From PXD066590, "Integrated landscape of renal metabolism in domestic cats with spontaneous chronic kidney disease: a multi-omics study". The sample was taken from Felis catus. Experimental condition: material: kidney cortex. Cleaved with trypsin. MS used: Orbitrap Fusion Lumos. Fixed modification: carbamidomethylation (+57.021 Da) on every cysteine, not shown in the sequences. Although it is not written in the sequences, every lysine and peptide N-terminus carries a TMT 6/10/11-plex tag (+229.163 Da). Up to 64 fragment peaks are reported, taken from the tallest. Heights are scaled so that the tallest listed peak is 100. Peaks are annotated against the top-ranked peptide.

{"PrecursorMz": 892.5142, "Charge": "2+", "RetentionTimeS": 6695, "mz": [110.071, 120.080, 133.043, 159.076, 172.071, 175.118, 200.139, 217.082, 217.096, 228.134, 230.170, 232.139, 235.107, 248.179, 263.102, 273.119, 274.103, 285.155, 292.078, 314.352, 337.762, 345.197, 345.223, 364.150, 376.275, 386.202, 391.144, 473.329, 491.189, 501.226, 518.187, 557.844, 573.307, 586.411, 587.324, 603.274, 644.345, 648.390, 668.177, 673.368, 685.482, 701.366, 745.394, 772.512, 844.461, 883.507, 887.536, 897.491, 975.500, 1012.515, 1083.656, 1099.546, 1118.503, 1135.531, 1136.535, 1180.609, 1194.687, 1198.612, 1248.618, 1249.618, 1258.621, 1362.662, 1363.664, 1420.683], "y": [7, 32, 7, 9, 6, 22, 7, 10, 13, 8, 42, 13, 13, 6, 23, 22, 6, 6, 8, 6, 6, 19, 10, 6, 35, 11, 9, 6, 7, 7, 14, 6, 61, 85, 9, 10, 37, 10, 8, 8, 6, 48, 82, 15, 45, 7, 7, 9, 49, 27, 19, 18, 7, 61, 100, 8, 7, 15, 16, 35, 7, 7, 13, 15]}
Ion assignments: y1+ (376.275), y3+ (586.411), y4+ (685.482), y5+ (772.512), y6+ (887.536), y8+ (1083.656), b1+ (345.197), b3+ (573.307), b4+ (701.366), b6+ (897.491), b7+ (1012.515), b8+ (1099.546), b9+ (1198.612), y9-NH3+ (1194.687), b9-H2O+ (1180.609), a4+ (673.368), precursor-H2O++ (883.507), tag ion (230.170)
Assignment: DLDQPVDSVPLK (99%)
Modifications: only the fixed ones
Calculated mass: 1783.0133 Da
Error: +0.3 ppm
Matched intensity: 35%
Cleavages seen: 8 of 11
Protein match: Cadherin domain-containing protein (CDH16, A0ABI7W4K3)
Residues: 815-826
Precursor neutral mass: 1783.014 Da
Order taken from the database: L2-D3, P5-V6, P10-L11